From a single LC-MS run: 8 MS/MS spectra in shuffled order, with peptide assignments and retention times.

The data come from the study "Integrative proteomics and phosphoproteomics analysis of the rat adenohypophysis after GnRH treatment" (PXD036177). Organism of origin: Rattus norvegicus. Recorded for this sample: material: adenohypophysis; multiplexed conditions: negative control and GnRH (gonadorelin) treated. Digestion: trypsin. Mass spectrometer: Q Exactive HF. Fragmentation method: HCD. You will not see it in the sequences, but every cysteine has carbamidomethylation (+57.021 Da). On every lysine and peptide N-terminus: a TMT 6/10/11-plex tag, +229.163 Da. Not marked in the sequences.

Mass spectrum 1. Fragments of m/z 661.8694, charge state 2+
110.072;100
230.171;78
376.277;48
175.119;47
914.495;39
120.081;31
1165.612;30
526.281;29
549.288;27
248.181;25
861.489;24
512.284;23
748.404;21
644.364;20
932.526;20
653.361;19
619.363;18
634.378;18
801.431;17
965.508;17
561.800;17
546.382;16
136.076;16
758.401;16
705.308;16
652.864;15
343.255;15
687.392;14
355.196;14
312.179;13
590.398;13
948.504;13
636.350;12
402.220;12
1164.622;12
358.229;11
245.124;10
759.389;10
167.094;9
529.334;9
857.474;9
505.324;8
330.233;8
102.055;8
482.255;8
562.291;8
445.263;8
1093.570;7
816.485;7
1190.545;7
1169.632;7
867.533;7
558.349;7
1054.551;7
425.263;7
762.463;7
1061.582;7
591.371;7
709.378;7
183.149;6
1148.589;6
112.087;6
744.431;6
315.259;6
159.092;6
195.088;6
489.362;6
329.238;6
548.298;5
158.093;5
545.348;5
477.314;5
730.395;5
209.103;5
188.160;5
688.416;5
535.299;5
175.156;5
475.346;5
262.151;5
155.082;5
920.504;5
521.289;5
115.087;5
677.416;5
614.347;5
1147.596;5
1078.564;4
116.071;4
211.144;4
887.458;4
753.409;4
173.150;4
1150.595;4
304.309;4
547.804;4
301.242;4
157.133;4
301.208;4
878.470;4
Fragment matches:
y1 +R 175.12
y2 +S 262.15
y5 +NFL 636.35
y7 +LE 878.47
y8 +S 965.51
b1 +Q 358.23
b2 +S 445.26
b3 +L 558.35
b4 +E 687.39
b5 +N 801.43
b6 +F 948.50
b7 +L 1061.58
y1-NH3 158.09
y2-NH3 245.12
a1 330.23
a6 920.50
p-H2O^2 652.86
p-NH3^2 653.36
imm E 102.06
imm R-NH3 112.09
imm F 120.08
intact tag 230.17
Ranking:
- QSLENFLSR (99%)
Elution time: 41.6 minutes

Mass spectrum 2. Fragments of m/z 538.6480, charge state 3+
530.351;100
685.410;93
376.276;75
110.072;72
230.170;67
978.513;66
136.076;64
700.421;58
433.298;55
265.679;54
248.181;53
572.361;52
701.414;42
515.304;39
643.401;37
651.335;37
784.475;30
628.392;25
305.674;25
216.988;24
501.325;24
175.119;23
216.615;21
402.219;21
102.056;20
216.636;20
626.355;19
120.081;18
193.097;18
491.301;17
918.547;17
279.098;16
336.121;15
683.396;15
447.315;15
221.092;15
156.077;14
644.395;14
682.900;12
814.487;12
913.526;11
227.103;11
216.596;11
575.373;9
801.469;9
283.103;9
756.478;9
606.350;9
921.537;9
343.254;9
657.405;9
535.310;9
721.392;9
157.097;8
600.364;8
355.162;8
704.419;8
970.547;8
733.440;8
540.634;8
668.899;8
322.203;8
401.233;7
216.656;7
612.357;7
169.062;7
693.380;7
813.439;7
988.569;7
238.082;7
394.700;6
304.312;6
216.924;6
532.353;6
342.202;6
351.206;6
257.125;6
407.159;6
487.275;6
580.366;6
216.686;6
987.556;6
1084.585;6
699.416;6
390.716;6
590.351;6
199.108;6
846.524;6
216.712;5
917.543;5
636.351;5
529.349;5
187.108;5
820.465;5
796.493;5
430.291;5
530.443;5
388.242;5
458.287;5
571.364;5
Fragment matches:
y1 +K 376.28
y2 +G 433.30
y3 +P 530.35
y3^2 265.68
y4 +N 644.40
y5 +G 701.41
b2 +GD 402.22
b3 +I 515.30
b4 +I 628.39
b5 +G 685.41
b6 +V 784.48
b7 +E 913.53
b8 +G 970.55
b9 +N 1084.59
y6-NH3 813.44
a6 756.48
DII internal 342.20
imm E 102.06
intact tag 230.17
Ranking:
- GDIIGVEGNPGK (99%)
Elution time: 34.3 minutes

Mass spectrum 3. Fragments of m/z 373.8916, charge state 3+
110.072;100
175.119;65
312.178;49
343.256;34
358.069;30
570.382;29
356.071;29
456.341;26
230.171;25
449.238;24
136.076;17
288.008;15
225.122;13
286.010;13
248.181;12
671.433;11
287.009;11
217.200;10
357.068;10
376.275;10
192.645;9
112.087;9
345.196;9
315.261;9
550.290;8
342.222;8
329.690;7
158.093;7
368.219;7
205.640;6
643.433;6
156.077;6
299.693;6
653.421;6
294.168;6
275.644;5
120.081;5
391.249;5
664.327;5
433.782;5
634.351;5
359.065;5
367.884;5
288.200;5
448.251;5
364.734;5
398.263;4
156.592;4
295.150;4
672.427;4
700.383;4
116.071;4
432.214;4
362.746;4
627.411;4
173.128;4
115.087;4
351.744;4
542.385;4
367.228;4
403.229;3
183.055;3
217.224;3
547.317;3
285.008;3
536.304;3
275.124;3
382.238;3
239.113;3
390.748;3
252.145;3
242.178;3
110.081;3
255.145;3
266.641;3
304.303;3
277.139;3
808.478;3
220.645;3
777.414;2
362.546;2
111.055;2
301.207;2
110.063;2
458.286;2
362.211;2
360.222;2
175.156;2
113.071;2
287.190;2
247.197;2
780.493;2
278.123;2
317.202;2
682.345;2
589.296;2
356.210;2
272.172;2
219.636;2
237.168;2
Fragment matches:
y1 +R 175.12
y2 +H 312.18
y2^2 156.59
y3 +H 449.24
y3^2 225.12
y4 +T 550.29
y4^2 275.64
y5 +N 664.33
y6 +L 777.41
b1 +L 343.26
b2 +L 456.34
b3 +N 570.38
b4 +T 671.43
b5 +H 808.48
y1-NH3 158.09
y2-H2O 294.17
y2-NH3 295.15
y3-NH3 432.21
y4-H2O^2 266.64
b4-H2O 653.42
a1 315.26
a3 542.39
a4 643.43
a5 780.49
p-H2O^3 367.88
p-NH3^3 368.22
TH internal 239.11
HH internal 275.12
imm H 110.07
imm R-NH3 112.09
intact tag 230.17
Ranking:
- LLNTHHR (99%)
Elution time: 10.8 minutes

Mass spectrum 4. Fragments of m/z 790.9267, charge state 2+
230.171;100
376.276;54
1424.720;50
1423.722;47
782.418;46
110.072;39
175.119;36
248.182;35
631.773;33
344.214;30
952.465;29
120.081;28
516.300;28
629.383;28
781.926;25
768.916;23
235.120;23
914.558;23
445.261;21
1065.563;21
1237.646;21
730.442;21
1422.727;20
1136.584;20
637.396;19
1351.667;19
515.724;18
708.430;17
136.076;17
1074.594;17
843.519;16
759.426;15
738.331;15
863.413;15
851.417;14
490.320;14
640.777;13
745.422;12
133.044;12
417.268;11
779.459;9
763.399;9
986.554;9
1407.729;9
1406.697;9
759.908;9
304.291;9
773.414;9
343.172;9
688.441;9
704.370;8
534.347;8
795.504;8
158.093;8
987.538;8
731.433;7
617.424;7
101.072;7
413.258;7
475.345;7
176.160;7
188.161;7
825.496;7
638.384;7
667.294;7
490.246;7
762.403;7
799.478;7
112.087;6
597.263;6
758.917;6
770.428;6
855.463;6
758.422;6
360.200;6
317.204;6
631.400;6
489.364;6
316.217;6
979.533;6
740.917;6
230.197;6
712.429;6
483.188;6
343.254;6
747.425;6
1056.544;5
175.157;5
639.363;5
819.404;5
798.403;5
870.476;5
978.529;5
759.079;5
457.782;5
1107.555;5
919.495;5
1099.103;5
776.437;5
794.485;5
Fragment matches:
y1 +R 175.12
y3 +QG 360.20
y5 +CF 667.29
y6 +A 738.33
y7 +L 851.42
y8 +T 952.47
y9 +L 1065.56
y10 +A 1136.58
y11 +T 1237.65
b1 +N 344.21
b2 +T 445.26
b3 +A 516.30
b4 +L 629.38
b5 +T 730.44
b6 +L 843.52
b7 +A 914.56
b8 +C 1074.59
y1-NH3 158.09
y3-NH3 343.17
y4-NH3 490.25
b5-H2O 712.43
b6-H2O 825.50
a1 316.22
a2 417.27
p-H2O^2 781.93
p-NH3^2 782.42
imm Q 101.07
imm R-NH3 112.09
imm F 120.08
imm C(cam) 133.04
intact tag 230.17
Ranking:
- NTALTLACFQGR (99%)
Elution time: 40.6 minutes

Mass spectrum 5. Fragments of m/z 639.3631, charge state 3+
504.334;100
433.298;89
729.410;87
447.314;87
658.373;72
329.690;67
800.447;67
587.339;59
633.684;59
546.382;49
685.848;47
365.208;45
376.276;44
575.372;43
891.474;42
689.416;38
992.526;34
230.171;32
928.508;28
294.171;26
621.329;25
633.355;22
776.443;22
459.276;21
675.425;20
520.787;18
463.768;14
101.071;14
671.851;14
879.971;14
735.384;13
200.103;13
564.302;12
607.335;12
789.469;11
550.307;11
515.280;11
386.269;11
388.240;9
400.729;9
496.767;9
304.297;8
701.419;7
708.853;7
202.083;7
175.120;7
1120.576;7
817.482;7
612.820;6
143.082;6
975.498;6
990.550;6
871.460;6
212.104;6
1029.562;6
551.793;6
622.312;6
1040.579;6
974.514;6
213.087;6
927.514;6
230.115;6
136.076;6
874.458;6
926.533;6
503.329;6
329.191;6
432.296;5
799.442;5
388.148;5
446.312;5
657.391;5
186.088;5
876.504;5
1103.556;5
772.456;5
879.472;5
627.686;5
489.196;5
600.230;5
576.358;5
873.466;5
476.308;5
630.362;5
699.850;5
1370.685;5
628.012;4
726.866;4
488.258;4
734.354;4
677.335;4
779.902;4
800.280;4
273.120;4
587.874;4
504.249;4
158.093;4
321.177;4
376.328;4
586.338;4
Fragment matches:
y1 +K 376.28
y2 +A 447.31
y3 +V 546.38
y4 +E 675.43
y5 +N 789.47
y6 +S 876.50
y7 +N 990.55
b1 +R 386.27
b7 926.53
b7^2 463.77
b8 +N 1040.58
b8^2 520.79
b9^2 +S 564.30
b10^2 +N 621.33
b11 +E 1370.69
b11^2 685.85
b12^2 +V 735.38
y8-NH3^2 551.79
y12-NH3^2 708.85
b10-NH3^2 612.82
b11-NH3^2 677.34
b12-NH3^2 726.87
p-H2O^3 633.36
p-NH3^3 633.68
GENS internal 388.15
intact tag 230.17
Ranking:
- RPGVTGENSNEVAK (99%)
Elution time: 16.8 minutes

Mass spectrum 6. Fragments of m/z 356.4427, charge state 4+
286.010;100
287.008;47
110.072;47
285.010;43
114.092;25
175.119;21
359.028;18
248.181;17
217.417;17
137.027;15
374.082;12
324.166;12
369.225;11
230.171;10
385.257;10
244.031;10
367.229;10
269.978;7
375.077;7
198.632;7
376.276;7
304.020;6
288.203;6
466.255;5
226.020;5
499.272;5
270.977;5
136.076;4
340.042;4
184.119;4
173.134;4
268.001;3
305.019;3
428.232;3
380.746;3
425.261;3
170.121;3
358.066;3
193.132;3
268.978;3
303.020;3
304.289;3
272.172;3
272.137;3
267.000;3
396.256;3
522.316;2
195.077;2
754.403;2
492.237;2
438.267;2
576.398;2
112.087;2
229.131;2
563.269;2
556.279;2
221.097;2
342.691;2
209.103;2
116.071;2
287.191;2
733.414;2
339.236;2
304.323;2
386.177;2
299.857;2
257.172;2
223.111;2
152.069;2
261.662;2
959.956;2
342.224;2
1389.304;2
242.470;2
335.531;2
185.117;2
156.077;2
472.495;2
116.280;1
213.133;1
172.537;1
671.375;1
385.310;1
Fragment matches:
y1 +R 175.12
y2 +L 288.20
y3 +P 385.26
y3^2 193.13
y4 +H 522.32
y4^2 261.66
b1 +H 367.23
b1^2 184.12
b2 +A 438.27
b6 754.40
y7-CH4SO 733.41
a1 339.24
imm H 110.07
imm R-NH3 112.09
intact tag 230.17
Ranking:
- HASTGAM[Oxidation]HPLR (99%)
Elution time: 6.3 minutes

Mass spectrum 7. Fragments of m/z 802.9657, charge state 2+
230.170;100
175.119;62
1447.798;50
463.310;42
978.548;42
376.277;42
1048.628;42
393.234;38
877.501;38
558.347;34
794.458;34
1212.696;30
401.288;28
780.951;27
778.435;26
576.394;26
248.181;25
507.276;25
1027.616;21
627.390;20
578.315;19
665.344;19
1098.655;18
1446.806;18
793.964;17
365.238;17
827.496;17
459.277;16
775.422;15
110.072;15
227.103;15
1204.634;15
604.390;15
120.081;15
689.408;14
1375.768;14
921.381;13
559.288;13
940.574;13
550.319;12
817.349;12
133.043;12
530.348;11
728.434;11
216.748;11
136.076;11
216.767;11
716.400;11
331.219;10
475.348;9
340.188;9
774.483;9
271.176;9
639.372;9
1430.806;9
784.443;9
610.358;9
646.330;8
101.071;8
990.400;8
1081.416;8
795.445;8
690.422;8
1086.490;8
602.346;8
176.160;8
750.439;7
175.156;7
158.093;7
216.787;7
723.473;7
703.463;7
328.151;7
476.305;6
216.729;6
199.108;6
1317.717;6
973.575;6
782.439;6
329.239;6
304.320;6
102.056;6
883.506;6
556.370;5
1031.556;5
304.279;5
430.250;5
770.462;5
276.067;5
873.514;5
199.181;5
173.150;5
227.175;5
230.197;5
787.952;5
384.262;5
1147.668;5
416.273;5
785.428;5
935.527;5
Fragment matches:
y1 +R 175.12
y3 +IL 401.29
y5 +PE 627.39
y6 +T 728.43
y7 +V 827.50
y8 +L 940.57
y9 +S 1027.62
y10 +A 1098.66
y11 +N 1212.70
b1 +Y 393.23
b2 +N 507.28
b3 +A 578.32
b4 +S 665.34
b5 +L 778.44
b6 +V 877.50
b7 +T 978.55
b9 +PE 1204.63
b10 +I 1317.72
b11 +L 1430.81
y1-NH3 158.09
y2-NH3 271.18
y3-NH3 384.26
y5-NH3 610.36
a1 365.24
a3 550.32
a5 750.44
p-H2O^2 793.96
p-NH3^2 794.46
TPE internal 328.15
PEI internal 340.19
imm E 102.06
imm Y 136.08
intact tag 230.17
Ranking:
- YNASLVTPEILR (99%)
Elution time: 45.9 minutes

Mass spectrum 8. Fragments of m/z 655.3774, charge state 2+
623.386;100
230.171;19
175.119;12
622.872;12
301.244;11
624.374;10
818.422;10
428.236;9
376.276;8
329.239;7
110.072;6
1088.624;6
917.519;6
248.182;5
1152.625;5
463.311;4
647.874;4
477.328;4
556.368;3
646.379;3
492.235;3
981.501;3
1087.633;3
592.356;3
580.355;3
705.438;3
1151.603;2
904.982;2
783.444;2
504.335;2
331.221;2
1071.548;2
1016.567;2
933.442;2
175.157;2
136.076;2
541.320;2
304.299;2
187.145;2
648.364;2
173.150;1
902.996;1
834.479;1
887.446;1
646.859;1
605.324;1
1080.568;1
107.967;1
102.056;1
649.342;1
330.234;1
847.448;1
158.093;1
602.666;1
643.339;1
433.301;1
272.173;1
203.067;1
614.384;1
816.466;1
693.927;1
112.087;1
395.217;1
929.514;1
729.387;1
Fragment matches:
y1 +K 376.28
y2 +S 463.31
y3 +E 592.36
y4 +L 705.44
y5 +E 834.48
y6 +M[Oxidation] 981.50
b1 +V 329.24
b3 +M[Oxidation]E 605.32
b5 +LE 847.45
y5-H2O 816.47
y6-CH4SO 917.52
b3-CH4SO 541.32
b5-CH4SO 783.44
a1 301.24
p-H2O^2 646.38
p-NH3^2 646.86
imm E 102.06
intact tag 230.17
Ranking:
- VM[Oxidation]ELESK (99%)
Elution time: 28.0 minutes